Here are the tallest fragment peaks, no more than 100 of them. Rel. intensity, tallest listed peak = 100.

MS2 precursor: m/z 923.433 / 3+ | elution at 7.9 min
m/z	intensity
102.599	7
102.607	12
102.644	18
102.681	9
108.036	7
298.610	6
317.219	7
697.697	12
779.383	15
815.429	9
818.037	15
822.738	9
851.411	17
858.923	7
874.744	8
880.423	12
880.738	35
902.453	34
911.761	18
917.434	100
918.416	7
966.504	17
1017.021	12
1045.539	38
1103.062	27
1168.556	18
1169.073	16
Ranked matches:
1. ESSEMDGTKSSPAGTRETAGSRNDLGK (high, 90%)
Mods: none
Elemental formula: C108H182N36O47S
Explained intensity: 61%
Bond coverage: 11 of 26
Organism: Acididesulfobacillus acetoxydans
Measured neutral mass: 2767.277 Da
Order not shown by the fragments: S3-E4, P12-D24, L25-K27
Fragment matches: 317.219: y3, 815.429: y16(2+), 858.923: y17(2+), 902.453: y18(2+), 966.504: y19(2+), 1017.021: y20(2+), 1045.539: y21(2+), 1103.062: y22(2+), 1168.556: y23(2+), 851.411: y25(3+), 880.423: y26(3+), 917.434: p-H2O(3+)

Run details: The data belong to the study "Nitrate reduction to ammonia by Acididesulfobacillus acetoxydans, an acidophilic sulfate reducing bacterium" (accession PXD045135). In terms of species, the sample is from Acididesulfobacillus acetoxydans. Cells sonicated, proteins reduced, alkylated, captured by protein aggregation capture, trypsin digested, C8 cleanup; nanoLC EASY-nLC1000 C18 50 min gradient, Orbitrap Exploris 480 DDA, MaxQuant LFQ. Recorded for this sample: strain: DSM 29876; material: cells; medium: anoxic basal medium with glycerol and yeast extract; time: mid-exponential phase; treatment: sulfate as electron acceptor (20 mM sulfate). Proteolysis was carried out with trypsin. Mass spectrometer Orbitrap Exploris 480, fragmentation HCD.